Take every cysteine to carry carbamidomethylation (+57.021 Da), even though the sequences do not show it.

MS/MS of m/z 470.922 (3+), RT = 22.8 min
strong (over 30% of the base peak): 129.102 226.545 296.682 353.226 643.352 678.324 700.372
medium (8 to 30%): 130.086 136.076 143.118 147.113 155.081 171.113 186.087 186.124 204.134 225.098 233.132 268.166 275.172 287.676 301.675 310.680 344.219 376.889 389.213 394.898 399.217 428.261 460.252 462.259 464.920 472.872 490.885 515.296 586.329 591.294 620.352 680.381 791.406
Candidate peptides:
* HSKPGLLSMANAGK | confident
Modifications: none
Formula: C60H103N19O18S
Theoretical neutral mass: 1409.7449 Da
Explained intensity: 40%
Backbone bonds with an ion: 9 of 13
Measured neutral mass: 1409.744 Da
Order not fixed by the main ion series: H1-S2, K3-L6
Fragment annotation: 147.113 -> y1+; 204.134 -> y2+; 275.172 -> y3+; 389.213 -> y4+; 460.252 -> y5+; 591.294 -> y6+; 678.324 -> y7+; 791.406 -> y8+; 225.098 -> b2+; 620.352 -> b6+; 310.680 -> b6++; 129.102 -> y1-H2O+; 130.086 -> y1-NH3+; 186.124 -> y2-H2O+; 301.675 -> b6-H2O++; 464.920 -> prec-H2O+++; 268.166 -> int(PGL)

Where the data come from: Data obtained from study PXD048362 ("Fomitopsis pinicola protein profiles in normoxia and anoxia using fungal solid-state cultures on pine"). The sample was prepared from Fomitopsis pinicola. For digestion, trypsin was used. The instrument used was Orbitrap Exploris 480.